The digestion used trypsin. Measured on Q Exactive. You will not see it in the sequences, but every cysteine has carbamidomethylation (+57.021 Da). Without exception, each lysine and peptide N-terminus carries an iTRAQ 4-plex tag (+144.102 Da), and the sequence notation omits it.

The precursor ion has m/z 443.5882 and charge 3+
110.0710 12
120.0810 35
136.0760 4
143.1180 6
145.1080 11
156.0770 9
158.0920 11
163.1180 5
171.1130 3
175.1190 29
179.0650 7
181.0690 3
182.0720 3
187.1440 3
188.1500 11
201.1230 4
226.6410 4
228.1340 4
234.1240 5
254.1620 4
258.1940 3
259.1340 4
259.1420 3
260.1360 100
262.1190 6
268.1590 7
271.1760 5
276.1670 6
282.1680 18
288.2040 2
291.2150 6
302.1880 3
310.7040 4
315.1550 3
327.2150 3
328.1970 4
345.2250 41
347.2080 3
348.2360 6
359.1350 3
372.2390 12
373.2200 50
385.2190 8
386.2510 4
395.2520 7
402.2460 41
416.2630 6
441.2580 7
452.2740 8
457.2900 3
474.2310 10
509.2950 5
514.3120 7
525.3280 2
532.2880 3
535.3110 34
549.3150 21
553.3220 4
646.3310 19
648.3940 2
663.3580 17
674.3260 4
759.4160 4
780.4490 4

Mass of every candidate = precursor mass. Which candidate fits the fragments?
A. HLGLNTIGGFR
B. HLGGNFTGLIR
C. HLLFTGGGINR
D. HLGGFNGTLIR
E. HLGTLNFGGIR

E
Matching the b and y ions to the spectrum gives 7 for A, 7 for B, 4 for C, 7 for D and 12 for E.

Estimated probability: 99%
Explained peaks:
402.2460  y4
345.2250  y3
120.0810  imm(F)
535.3110  b4-H2O
175.1190  y1
549.3150  y5
646.3310  y6-NH3
282.1680  b1
663.3580  y6
110.0710  imm(H)
158.0920  y1-NH3
145.1080  whole tag
452.2740  b3
385.2190  y4-NH3
268.1590  b4-H2O(2+)
395.2520  b2
143.1180  internal-LG-CO
262.1190  internal-NF
271.1760  y2-NH3
234.1240  internal-NF-CO
553.3220  b4
780.4490  b6
226.6410  b3(2+)
328.1970  y3-NH3
759.4160  y7-NH3
228.1340  internal-LN
327.2150  y3-H2O
532.2880  y5-NH3
171.1130  internal-LG
525.3280  a4
648.3940  b5-H2O
288.2040  y2